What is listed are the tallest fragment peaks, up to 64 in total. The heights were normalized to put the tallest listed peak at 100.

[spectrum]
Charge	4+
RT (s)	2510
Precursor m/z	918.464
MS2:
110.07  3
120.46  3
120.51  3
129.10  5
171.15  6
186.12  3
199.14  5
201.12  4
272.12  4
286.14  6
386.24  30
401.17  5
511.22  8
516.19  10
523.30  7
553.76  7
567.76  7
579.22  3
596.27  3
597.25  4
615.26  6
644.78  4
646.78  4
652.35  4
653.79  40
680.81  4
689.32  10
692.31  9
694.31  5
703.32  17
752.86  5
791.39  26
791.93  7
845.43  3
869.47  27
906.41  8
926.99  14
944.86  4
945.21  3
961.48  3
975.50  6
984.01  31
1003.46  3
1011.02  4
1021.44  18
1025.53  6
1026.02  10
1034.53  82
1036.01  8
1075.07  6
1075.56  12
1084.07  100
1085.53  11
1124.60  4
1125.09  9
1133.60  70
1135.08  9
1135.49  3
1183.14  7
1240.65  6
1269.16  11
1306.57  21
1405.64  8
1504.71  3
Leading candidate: GMDKM(+15.99)LVDDLGDVVVTNDGVTILREMSVEHPAAK
How sure: 60%
Other contenders: GM(+15.99)DKMLVDDLGDVVVTNDGVTILREMSVEHPAAK - 40%
The doubt is over which residue is modified.
Peak identities for the first candidate:
* 110.07 = immonium H
* 129.10 = y1-18
* 171.15 = internal VV-28
* 199.14 = internal VV
* 201.12 = y2-17
* 272.12 = internal GDV
* 286.14 = internal DLG
* 386.24 = y4
* 401.17 = internal DDLG
* 511.22 = b9(2+)
* 523.30 = y5
* 567.76 = b10(2+)
* 579.22 = b5
* 596.27 = b11(2+)
* 644.78 = b12-18(2+)
* 652.35 = y6
* 653.79 = b12(2+)
* 692.31 = b6
* 694.31 = b13-18(2+)
* 703.32 = b13(2+)
* 752.86 = b14(2+)
* 869.47 = y16(2+)
* 906.41 = b8
* 926.99 = y17(2+)
* 975.50 = y18-17(2+)
* 984.01 = y18(2+)
* 1021.44 = b9
* 1025.53 = y19-18(2+)
* 1026.02 = y19-17(2+)
* 1034.53 = y19(2+)
* 1075.07 = y20-18(2+)
* 1075.56 = y20-17(2+)
* 1084.07 = y20(2+)
* 1124.60 = y21-18(2+)
* 1125.09 = y21-17(2+)
* 1133.60 = y21(2+)
* 1183.14 = y22(2+)
* 1240.65 = y23(2+)
* 1269.16 = y24(2+)
* 1306.57 = b12
* 1405.64 = b13
* 1504.71 = b14

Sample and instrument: Organisms in this study: Nitratidesulfovibrio vulgaris str. Hildenborough and Methanococcus maripaludis S2. Recorded for this sample: treatment: monoculture; material: whole cells; medium: CCMA medium, anaerobic, 37 °C; time: stationary phase. The digestion used trypsin. Measured on Orbitrap Exploris 480 (HCD).